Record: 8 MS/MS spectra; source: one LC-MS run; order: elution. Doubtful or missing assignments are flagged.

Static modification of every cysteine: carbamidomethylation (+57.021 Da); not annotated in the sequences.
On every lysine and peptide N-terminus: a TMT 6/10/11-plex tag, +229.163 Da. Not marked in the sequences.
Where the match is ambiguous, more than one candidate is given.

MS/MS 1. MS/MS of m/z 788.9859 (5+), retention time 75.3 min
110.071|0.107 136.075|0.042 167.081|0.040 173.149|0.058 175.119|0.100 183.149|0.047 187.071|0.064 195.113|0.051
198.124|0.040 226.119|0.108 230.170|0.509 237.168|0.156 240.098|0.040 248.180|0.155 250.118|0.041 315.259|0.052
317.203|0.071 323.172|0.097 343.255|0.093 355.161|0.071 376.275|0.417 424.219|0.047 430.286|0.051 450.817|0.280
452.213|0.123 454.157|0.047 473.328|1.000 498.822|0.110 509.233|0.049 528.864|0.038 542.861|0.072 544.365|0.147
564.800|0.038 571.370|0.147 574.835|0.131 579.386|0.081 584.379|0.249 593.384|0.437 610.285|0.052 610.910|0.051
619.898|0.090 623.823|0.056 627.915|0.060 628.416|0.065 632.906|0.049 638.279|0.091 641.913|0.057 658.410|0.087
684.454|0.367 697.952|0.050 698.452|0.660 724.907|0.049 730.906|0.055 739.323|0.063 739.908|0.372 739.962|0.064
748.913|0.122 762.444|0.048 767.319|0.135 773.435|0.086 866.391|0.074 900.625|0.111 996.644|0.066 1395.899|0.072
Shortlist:
- SILKPSTPIPPQEGEEVGES(+79.97)S(+79.97)EEQDNAPK selected as M+1, 75%
- SILKPSTPIPPQ(+0.98)EGEEVGES(+79.97)S(+79.97)EEQDNAPK, 5%
Assigned peaks (top candidate): 473.328 y2 | 698.452 b9++ | 230.170 tag ion | 593.384 b7++ | 376.275 y1 | 450.817 b4++ | 584.379 b7-H2O++ | 237.168 y2++ | 544.365 y3 | 452.213 int PPQE | 900.625 b4 | 226.119 int PQ | 323.172 int PPQ | 638.279 int PPQEGE | 658.410 y4 | 773.435 y5 | 542.861 b6++ | 1395.899 b9 | 355.161 int PQE | 317.203 b1 | 187.071 int EG | 641.913 b8++ | 430.286 b2 | 195.113 int PP | 509.233 int PPQEG | 632.906 b8-H2O++ | 198.124 int PQ-CO

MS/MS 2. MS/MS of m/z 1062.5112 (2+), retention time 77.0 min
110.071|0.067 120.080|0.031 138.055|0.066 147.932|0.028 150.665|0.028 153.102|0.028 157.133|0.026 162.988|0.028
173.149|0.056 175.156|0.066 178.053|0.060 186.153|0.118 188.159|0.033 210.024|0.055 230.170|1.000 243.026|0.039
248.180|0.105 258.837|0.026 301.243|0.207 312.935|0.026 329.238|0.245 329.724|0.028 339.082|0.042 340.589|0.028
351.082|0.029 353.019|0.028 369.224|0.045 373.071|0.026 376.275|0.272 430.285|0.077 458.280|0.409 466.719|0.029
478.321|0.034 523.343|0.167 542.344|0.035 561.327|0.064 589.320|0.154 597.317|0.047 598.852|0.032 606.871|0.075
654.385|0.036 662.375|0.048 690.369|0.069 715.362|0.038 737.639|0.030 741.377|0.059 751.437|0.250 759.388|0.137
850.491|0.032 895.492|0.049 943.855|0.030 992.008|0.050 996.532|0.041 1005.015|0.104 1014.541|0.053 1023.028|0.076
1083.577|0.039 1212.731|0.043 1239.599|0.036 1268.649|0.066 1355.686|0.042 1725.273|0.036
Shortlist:
- VQ(+0.98)MT(+79.97)SPSSTGSPMFK, 90%
Modifications: deamidation on Q2 and phosphorylation on T4
Share of listed intensity explained: 60%
Protein: Nuclear pore complex protein Nup153 (NUP153, P49790)
Taxon: Homo sapiens
Order not fixed by the main ion series: T4-S7, G10-S11
Assigned peaks: 230.170 tag ion | 458.280 b2 | 376.275 y1 | 751.437 y4 | 329.238 b1 | 301.243 a1 | 523.343 y2 | 589.320 b3 | 759.388 b5-H3PO4 | 430.285 a2 | 561.327 a3 | 895.492 y6 | 996.532 y7 | 1083.577 y8 | 654.385 y3 | 120.080 immonium F

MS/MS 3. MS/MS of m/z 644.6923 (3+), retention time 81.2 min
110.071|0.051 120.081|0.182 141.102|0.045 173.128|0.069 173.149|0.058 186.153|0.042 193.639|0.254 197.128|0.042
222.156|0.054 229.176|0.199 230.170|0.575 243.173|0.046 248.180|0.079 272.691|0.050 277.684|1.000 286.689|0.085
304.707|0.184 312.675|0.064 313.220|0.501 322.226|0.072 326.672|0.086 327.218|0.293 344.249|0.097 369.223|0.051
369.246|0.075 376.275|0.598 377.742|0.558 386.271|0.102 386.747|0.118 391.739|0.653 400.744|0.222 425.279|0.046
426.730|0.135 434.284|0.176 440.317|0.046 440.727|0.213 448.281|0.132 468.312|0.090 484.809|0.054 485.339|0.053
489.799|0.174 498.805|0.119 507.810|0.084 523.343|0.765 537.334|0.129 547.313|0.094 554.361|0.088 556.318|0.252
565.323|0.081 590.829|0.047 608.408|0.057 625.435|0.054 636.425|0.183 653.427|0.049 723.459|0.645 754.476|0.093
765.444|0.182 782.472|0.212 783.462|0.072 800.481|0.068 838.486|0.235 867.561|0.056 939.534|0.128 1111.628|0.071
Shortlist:
- RVS(+79.97)VELTNSLFK selected as M+1, 90%
Modifications: phosphorylation on S3
Share of listed intensity explained: 56%
Protein: Junction plakoglobin (JUP, P14923)
Taxon: Homo sapiens
Order not fixed by the main ion series: V4-E5, L6-N8
Assigned peaks: 277.684 b3-H3PO4++ | 523.343 y2 | 391.739 b5-H3PO4++ | 723.459 y4 | 376.275 y1 | 230.170 tag ion | 327.218 b4-H3PO4++ | 193.639 b1++ | 440.727 b5++ | 782.472 b5-H3PO4 | 636.425 y3 | 120.081 immonium F | 448.281 b6-H3PO4++ | 498.805 b7-H3PO4++ | 386.271 b1 | 468.312 b2-NH3 | 554.361 b3-H3PO4 | 326.672 b3++ | 485.339 b2 | 653.427 b4-H3PO4 | 243.173 b2++

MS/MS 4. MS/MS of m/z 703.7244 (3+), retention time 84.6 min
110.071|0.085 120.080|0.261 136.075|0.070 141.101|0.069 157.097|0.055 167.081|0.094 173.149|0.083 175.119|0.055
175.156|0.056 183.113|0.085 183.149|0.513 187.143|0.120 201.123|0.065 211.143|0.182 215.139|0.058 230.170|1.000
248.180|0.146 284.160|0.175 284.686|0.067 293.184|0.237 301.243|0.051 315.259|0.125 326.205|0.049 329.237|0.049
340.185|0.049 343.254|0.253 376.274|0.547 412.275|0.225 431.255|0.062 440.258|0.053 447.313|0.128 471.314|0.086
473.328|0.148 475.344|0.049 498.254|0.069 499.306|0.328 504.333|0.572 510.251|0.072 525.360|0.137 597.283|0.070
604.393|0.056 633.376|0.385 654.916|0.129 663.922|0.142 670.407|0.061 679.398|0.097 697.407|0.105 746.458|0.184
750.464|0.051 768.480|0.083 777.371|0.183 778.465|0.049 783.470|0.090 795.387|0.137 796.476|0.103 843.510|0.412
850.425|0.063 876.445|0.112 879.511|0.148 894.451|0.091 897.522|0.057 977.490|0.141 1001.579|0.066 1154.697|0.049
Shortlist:
- LS(+79.97)SPTVTLSAPLEGAK, 85%
- LSS(+79.97)PTVTLSAPLEGAK, 10%
Modifications: phosphorylation on S2
Share of listed intensity explained: 66%
Protein: E3 ubiquitin-protein ligase NEDD4-like (NEDD4L, Q96PU5)
Taxon: Homo sapiens
Order not fixed by the main ion series: P4-T5, T7-L8, S9-A10
Assigned peaks (top candidate): 230.170 tag ion | 504.333 y3 | 376.274 y1 | 183.149 int PL-CO | 843.510 y6 | 633.376 y4 | 499.306 b3-H3PO4 | 343.254 b1 | 412.275 b2-H3PO4 | 746.458 y5 | 777.371 b5-H2O | 211.143 int PL | 977.490 b7-H2O | 795.387 b5 | 447.313 y2 | 315.259 a1 | 187.143 int TL-CO | 876.445 b6-H2O | 697.407 b5-H3PO4 | 796.476 b6-H3PO4 | 894.451 b6 | 183.113 int TV-H2O | 510.251 b2 | 597.283 b3 | 1001.579 y8 | 201.123 int TV | 215.139 int TL | 897.522 b7-H3PO4 | 340.185 int PLE

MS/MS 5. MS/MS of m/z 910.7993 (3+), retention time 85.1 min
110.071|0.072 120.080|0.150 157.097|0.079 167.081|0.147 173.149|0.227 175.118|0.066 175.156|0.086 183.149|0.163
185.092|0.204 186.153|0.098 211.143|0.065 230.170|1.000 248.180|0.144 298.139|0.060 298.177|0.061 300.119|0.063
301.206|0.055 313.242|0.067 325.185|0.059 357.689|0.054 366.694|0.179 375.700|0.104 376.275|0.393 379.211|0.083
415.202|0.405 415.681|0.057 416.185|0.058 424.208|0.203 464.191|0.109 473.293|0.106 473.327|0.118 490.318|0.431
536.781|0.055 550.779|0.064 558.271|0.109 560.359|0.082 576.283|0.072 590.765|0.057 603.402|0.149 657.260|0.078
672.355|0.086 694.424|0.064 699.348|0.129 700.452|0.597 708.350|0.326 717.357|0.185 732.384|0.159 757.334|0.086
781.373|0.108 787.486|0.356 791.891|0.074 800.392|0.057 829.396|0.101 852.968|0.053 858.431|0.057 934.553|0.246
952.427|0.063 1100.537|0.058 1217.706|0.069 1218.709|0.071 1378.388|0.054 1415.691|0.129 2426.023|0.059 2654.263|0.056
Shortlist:
- SGSDRN(+0.98)S(+79.97)AILSDPSVFSPLNK, 90%
Modifications: deamidation on N6 and phosphorylation on S7
Share of listed intensity explained: 71%
Protein: Histone-lysine N-methyltransferase 2A (KMT2A, Q03164)
Taxon: Homo sapiens
Order not fixed by the main ion series: S1-D4, S7-D12, P13-V15
Assigned peaks: 230.170 tag ion | 700.452 y4 | 490.318 y2 | 415.202 b6-H2O++ | 376.275 y1 | 787.486 y5 | 708.350 b12-H3PO4++ | 934.553 y6 | 185.092 int PS | 424.208 b6++ | 366.694 b5++ | 183.149 int PL-CO | 732.384 b5 | 120.080 immonium F | 603.402 y3 | 167.081 int PS-H2O | 1415.691 b12-H3PO4 | 558.271 b4-H2O | 473.293 y2-NH3 | 829.396 b6-H2O | 757.334 b12++ | 157.097 int PS-CO | 576.283 b4 | 1218.709 y9 13C | 1217.706 y9 | 211.143 int PL | 550.779 b9-H3PO4++ | 300.119 int SDP | 298.177 int SPL | 325.185 int PLN | 416.185 int GSDR | 590.765 b9-H2O++ | 800.392 b14-H3PO4++ | 357.689 b5-H2O++

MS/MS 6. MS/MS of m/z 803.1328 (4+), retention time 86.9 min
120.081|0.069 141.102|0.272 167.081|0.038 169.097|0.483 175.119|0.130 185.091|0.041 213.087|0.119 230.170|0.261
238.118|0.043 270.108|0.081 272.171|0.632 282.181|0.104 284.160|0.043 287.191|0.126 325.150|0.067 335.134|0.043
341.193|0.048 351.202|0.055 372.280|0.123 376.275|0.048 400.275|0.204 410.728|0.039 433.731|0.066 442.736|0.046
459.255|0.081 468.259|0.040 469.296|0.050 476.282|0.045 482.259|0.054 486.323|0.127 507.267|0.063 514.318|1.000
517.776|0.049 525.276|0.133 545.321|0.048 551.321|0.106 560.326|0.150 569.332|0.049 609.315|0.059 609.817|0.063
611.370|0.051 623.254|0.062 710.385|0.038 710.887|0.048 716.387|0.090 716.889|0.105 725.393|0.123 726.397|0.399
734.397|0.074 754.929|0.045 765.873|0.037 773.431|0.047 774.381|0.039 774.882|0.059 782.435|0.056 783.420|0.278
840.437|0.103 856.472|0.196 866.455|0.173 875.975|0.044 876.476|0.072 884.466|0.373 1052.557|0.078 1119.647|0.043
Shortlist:
- GLNPDGTPALS(+79.97)TLGGFS(+79.97)PASKPSS(+79.97)PR, 35%
- GLNPDGTPALST(+79.97)LGGFS(+79.97)PASKPSS(+79.97)PR, 30%
- GLNPDGTPALSTLGGFS(+79.97)PAS(+79.97)KPSS(+79.97)PR, 20%
Protein: Cyclin-L1 (CCNL1, Q9UK58)
Taxon: Homo sapiens
Assigned peaks (top candidate): 514.318 b3 | 272.171 y2 | 169.097 int PA | 726.397 b5 | 884.466 b7 | 783.420 b6 | 141.102 int PA-CO | 230.170 tag ion | 400.275 b2 | 856.472 a7 | 866.455 b7-H2O | 525.276 y5-H3PO4 | 175.119 y1 | 486.323 a3 | 287.191 b1 | 372.280 a2 | 213.087 int PD | 282.181 int PAL | 270.108 int PDG | 1052.557 b9 | 120.081 immonium F | 609.817 y9-H2O++ 13C | 623.254 y5 | 609.315 y9-H2O++ | 611.370 b4 | 569.332 y9-H3PO4++ | 341.193 y3-H3PO4 | 185.091 int PS | 167.081 int PS-H2O

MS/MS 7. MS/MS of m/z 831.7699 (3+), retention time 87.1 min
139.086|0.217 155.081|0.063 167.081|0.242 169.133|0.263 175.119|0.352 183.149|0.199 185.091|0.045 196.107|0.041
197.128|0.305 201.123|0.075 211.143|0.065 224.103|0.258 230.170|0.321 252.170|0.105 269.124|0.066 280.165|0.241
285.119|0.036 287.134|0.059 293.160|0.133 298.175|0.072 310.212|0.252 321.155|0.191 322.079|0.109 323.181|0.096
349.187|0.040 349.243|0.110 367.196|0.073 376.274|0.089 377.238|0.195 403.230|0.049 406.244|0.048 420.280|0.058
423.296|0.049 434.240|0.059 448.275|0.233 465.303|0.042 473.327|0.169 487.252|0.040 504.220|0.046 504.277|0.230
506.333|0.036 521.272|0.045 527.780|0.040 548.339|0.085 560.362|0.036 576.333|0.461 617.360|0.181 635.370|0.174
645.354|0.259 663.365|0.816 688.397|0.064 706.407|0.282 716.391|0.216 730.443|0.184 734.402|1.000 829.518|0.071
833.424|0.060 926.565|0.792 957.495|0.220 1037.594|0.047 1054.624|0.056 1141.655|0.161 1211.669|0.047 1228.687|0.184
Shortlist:
- FAQSAPGSPLS(+79.97)SQPVLITVQ(+0.98)R, 75%
Assigned peaks: 734.402 b5 | 663.365 b4 | 926.565 y8 | 576.333 b3 | 175.119 y1 | 230.170 tag ion | 197.128 int PV | 706.407 a5 | 169.133 int PV-CO | 645.354 b4-H2O | 310.212 int PVL | 167.081 int SP-H2O | 280.165 int SPL-H2O | 448.275 b2 | 504.277 y4 | 957.495 b8-H2O | 716.391 b5-H2O | 183.149 int PL-CO | 377.238 b1 | 730.443 y6 | 617.360 y5 | 635.370 a4 | 1141.655 y10 | 349.243 a1 | 548.339 a3 | 201.123 int TV | 298.175 int SPL | 829.518 y7 | 211.143 int PL | 155.081 int PG | 287.134 y2-NH3 | 420.280 a2 | 1054.624 y9 | 423.296 int PVLI | 403.230 y3 | 1037.594 y9-NH3 | 185.091 int SP | 487.252 y4-NH3

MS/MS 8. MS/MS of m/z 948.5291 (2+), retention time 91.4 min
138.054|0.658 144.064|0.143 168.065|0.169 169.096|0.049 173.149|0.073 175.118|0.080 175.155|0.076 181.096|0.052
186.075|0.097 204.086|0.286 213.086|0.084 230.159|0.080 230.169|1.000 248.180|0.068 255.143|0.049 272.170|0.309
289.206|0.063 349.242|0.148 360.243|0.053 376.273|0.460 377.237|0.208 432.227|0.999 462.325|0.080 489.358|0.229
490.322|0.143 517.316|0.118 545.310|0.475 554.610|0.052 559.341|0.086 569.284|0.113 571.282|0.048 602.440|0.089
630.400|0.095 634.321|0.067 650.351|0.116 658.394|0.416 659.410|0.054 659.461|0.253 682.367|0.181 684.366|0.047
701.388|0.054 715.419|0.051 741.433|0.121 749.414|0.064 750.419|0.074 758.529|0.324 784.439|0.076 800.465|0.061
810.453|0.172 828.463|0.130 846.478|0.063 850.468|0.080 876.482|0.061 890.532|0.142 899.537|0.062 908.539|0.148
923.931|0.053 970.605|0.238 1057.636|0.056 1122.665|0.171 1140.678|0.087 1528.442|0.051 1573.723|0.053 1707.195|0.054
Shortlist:
- SDLLT(+79.97)SPDVGLLK, 95%
Modifications: phosphorylation on T5
Share of listed intensity explained: 51%
Protein: Transcription factor Jun (JUN, P05412)
Taxon: Homo sapiens
Order not fixed by the main ion series: S1-D2, P7-D8
Assigned peaks: 230.169 tag ion | 432.227 b2 | 545.310 b3 | 376.273 y1 | 658.394 b4 | 758.529 y5 | 659.461 y4 | 970.605 y7 | 489.358 y2 | 828.463 b6-H3PO4 | 741.433 b5-H3PO4 | 517.316 a3 | 630.400 a4 | 602.440 y3 | 1140.678 y9-H3PO4 | 289.206 a1 | 899.537 prec-H3PO4++ | 1057.636 y8

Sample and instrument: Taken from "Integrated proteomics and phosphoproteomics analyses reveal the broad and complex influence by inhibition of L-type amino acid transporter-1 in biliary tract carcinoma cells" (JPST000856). Origin (species): Homo sapiens. Sample details: strain: HuCCT1; material: biliary tract cancer cells; extract: IMAC phosphopeptide enrichment. Proteins were cut into peptides with trypsin. Spectra were acquired on Q Exactive.